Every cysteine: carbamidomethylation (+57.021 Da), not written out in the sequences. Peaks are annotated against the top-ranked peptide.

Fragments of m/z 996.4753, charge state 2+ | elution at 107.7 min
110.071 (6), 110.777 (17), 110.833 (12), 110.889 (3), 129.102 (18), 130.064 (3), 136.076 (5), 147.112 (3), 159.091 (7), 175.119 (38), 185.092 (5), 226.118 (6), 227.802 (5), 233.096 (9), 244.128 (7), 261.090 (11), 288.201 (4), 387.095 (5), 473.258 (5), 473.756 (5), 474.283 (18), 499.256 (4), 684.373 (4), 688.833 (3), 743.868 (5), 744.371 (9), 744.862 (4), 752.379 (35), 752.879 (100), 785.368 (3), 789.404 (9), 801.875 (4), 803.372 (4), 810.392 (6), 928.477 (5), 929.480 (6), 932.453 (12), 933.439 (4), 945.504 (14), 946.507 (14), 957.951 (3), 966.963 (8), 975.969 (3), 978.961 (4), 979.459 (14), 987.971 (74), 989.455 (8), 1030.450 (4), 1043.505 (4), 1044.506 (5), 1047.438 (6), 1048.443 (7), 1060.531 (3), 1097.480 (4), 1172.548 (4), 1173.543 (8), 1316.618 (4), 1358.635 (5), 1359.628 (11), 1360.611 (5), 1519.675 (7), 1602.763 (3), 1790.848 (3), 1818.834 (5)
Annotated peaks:
175.119,y1
752.379,y10^2
474.283,y3
946.507,y6 M+1
945.504,y6
261.090,b2
233.096,a2
789.404,y5
244.128,internal-DK
1048.443,b8 M+1
159.091,imm W
1047.438,b8
928.477,y6-NH3
1358.635,y9-NH3
1044.506,y7-NH3 M+1
743.868,y10-NH3^2
1172.548,y8-NH3
1043.505,y7-NH3
288.201,y2
803.372,b6
1060.531,y7
785.368,b6-H2O
Candidates: {"EMIDKWEDRWEWLR": "high"}
Modified residues: none; Chemical formula: C91H130N24O25S; Calculated mass: 1990.9360 Da; Error: +0.0 ppm; Share of listed intensity explained: 34%; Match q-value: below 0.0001; Protein: Spectrin beta chain, non-erythrocytic 1 (Sptbn1, Q62261); Stretches of unproven order: E1-M2, I3-D4, K5-W6, W10-E11

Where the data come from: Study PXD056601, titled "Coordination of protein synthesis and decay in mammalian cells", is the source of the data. The biological source of the sample is Mus musculus. The protein sample was treated with trypsin for digestion. MS instrument: Orbitrap Exploris 480 | fragmentation: HCD.